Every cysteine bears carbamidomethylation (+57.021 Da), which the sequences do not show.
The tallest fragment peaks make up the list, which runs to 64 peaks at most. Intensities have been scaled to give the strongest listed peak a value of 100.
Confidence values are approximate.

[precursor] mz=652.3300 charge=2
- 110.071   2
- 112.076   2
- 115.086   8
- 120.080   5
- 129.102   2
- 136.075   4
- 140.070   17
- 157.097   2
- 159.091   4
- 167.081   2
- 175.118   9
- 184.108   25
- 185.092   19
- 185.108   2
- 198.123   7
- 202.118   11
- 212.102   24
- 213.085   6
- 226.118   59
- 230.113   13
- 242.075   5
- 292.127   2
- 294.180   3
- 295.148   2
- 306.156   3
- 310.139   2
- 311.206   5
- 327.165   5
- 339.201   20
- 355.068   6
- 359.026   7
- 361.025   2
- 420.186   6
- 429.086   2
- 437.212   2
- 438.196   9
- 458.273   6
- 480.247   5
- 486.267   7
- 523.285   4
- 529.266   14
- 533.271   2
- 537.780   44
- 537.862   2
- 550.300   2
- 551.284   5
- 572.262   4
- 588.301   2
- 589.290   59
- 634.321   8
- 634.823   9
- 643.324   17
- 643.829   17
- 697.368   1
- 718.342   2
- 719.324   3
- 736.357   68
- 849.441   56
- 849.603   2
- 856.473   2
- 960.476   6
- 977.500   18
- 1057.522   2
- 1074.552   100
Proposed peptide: QTPQIFPWMR, high, 99%
Modified residues: none | Elemental formula: C61H90N16O14S | From protein: Homeobox protein Hox-B5 (HOXB5, P09067) | Position in protein: 172-181 | Organism: Homo sapiens
Peaks accounted for: 175.118 (y1) | 306.156 (y2) | 589.290 (y4) | 736.357 (y5) | 849.441 (y6) | 977.500 (y7) | 1074.552 (y8) | 537.780 (y8^2) | 588.301 (y9^2) | 230.113 (b2) | 327.165 (b3) | 572.262 (y4-NH3) | 719.324 (y5-NH3) | 960.476 (y7-NH3) | 1057.522 (y8-NH3) | 529.266 (y8-NH3^2) | 212.102 (b2-H2O) | 213.085 (b2-NH3) | 310.139 (b3-NH3) | 437.212 (b4-H2O) | 438.196 (b4-NH3) | 550.300 (b5-H2O) | 551.284 (b5-NH3) | 697.368 (b6-H2O) | 202.118 (a2) | 643.324 (p-H2O^2) | 198.123 (internal PQ-CO) | 226.118 (internal PQ) | 339.201 (internal PQI) | 486.267 (internal PQIF) | 120.080 (F immonium) | 159.091 (W immonium) | 643.829 (p-H2O^2 M+1)

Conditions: Species: Homo sapiens. Fragmentation: HCD.